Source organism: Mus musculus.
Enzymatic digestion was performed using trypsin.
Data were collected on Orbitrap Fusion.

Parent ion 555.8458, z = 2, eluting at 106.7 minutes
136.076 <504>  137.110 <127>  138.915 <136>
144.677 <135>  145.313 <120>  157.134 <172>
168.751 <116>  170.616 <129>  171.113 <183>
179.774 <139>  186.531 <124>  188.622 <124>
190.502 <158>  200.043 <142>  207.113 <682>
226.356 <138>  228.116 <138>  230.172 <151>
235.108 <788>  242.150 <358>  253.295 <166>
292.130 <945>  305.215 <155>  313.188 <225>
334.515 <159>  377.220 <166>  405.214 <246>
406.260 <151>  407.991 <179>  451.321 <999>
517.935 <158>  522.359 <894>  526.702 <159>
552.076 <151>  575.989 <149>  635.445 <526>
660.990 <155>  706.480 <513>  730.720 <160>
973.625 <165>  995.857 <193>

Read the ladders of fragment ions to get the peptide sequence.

In neutral form, the 2+ precursor at m/z 555.8458 has a mass of 1109.677 Da.

y ladder, read from the C-terminal end, beginning with water plus a proton (19.018):
y1 451.321: +432.303 = K(+304.21)
y2 522.359: +71.038 = A
y3 635.445: +113.086 = L/I
y4 706.480: +71.035 = A
From: last y ion; to: whole peptide (MH+); difference: 404.20 = an unresolved gap

b series from the N-terminal end, starting value H+ (1.007):
b2 235.108: +234.101 = a gap that may be A + Y, or F + S, or H + P (this step gives no order)
b3 292.130: +57.022 = G
b4 405.214: +113.084 = L/I

Reading, N- to C-terminus: <gap 234.101>GLALAK[TMTpro] (unresolved stretches are given as masses). Any L could be I.

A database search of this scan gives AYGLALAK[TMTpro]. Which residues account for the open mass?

AY weighs 234.100, for the gap of 234.101.
Calculated mass 1109.677 Da; observed 1109.677 Da.

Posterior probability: 99%
Assignments: 136.076: imm Y | 171.113: int(GL) | 207.113: a2+ | 235.108: b2+ | 242.150: int(GLA) | 292.130: b3+ | 305.215: tag ion | 377.220: a4+ | 405.214: b4+ | 451.321: y1+ | 522.359: y2+ | 635.445: y3+ | 706.480: y4+